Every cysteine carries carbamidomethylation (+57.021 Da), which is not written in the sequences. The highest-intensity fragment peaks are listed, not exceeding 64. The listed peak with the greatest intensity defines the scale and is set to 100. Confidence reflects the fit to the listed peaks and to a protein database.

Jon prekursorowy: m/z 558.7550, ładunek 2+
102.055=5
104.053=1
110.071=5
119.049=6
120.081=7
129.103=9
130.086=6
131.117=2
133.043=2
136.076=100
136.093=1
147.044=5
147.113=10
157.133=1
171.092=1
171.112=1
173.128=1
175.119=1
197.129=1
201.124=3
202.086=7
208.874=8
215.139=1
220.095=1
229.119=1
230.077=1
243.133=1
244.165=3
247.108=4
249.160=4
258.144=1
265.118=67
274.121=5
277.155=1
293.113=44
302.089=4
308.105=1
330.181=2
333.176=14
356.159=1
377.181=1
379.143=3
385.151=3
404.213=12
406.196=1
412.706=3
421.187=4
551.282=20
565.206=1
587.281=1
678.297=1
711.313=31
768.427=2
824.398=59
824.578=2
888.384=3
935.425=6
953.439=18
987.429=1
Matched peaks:
- y1 +K, 147.113
- y3 +GE, 333.176
- y4 +A, 404.213
- y5 +F, 551.282
- y6 +C, 711.313
- y6++, 356.159
- y7 +L, 824.398
- y7++, 412.706
- y8 +E, 953.439
- b2 +YE, 293.113
- b3 +L, 406.196
- y1-H2O, 129.103
- y1-NH3, 130.086
- y2-H2O, 258.144
- y8-H2O, 935.425
- a2, 265.118
- internal EL-CO, 215.139
- internal EL, 243.133
- internal LC, 274.121
- internal CF, 308.105
- internal CFA, 379.143
- internal LCF, 421.187
- E immonium, 102.055
- F immonium, 120.081
- C(cam) immonium, 133.043
- Y immonium, 136.076
Proposed sequence: YELCFAGEK, 99%
Theoretical neutral mass: 1115.4957 Da
Error: -0.3 ppm
Intensity explained: 84%
Bonds covered: 7 of 8
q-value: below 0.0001
Precursor neutral mass: 1115.495 Da
Residues whose order the peaks leave open: G7-E8

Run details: This sample is of Arabidopsis thaliana origin. Experimental condition: strain: Columbia-0; genotype: wild type. Enzymatic digestion was performed using trypsin. Precursors were fragmented using HCD; instrument: Q Exactive HF.